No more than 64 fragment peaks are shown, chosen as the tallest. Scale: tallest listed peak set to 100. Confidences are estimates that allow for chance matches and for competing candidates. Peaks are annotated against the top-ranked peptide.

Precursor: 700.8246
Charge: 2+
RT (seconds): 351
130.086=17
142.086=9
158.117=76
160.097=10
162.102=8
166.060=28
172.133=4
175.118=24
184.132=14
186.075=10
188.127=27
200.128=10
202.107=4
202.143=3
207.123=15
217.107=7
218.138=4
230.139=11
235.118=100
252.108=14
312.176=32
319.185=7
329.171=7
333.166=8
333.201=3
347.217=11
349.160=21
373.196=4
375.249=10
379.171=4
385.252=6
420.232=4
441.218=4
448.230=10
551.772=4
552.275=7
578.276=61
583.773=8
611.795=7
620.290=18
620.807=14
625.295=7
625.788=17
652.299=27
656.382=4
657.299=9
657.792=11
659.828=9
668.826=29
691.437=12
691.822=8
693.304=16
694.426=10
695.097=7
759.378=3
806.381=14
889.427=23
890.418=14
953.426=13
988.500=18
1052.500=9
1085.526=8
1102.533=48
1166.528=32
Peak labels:
175.118	y1
312.176	y2
441.218	y3
578.276	y4
693.304	y5
806.381	y6
953.426	y7
1052.500	y8
1166.528	y9
583.773	y9(2+)
652.299	y10(2+)
235.118	b2
349.160	b3
448.230	b4
889.427	y7-CH4SO
1102.533	y9-CH4SO
551.772	y9-CH4SO(2+)
217.107	b2-H2O
759.378	b7-CH4SO
207.123	a2
420.232	a4
668.826	precursor-CH4SO(2+)
691.822	precursor-H2O(2+)
252.108	internal-HN
First choice: PHNVM[Oxidation]IDHEHR [0.99]
PTMs: oxidation on M5 | Chemical formula: C58H89N21O18S | Calculated monoisotopic mass: 1399.6415 Da | Precursor error: -4.9 ppm | Bond coverage: 10 of 10 | Precursor neutral mass: 1399.635 Da

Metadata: organism=Homo sapiens. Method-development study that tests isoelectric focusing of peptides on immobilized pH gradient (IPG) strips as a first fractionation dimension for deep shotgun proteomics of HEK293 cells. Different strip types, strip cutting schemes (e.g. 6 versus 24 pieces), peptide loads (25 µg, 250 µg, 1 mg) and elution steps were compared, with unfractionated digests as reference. Enzymatic digestion was performed using trypsin. Note that fragmentation was by HCD.